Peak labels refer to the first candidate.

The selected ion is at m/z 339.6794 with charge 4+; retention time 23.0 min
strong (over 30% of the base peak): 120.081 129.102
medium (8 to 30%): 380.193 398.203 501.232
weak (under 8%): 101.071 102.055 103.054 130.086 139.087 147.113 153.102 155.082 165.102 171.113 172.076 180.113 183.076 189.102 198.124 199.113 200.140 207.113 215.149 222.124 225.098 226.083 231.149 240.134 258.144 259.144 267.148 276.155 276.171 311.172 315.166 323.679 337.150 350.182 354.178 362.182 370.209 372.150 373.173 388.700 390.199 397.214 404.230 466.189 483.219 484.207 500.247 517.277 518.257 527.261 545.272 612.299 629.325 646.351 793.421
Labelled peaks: y1 147.113 | y2 276.155 | y3 390.199 | y4 518.257 | y5 646.351 | y5++ 323.679 | y6 793.421 | y6++ 397.214 | y1-H2O 129.102 | y1-NH3 130.086 | y2-H2O 258.144 | y3-NH3 373.173 | y4-H2O 500.247 | y4-NH3 501.232 | y5-NH3 629.325 | y5-NH3++ 315.166 | y6-NH3++ 388.700 | b2-H2O 183.076 | b3-H2O 311.172 | b4-H2O 398.203 | b5-H2O 545.272 | a1 102.055 | int AK 200.140 | int FK 276.171 | int QNE 372.150 | int FKQ 404.230 | Q immonium 101.071 | F immonium 120.081
Suggested sequence: EAKSFFKQNEK
Probability correct: 99%
Modifications: none | Calculated monoisotopic mass: 1354.6881 Da | Precursor error: +0.3 ppm | Matched intensity: 77% | Species: Homo sapiens | Residues whose order the peaks leave open: E1-F5

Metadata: The biological source of the sample is Homo sapiens. Sample details: method: Asp-N digestion; ptm analysed: phosphorylation. The data were collected using HCD fragmentation.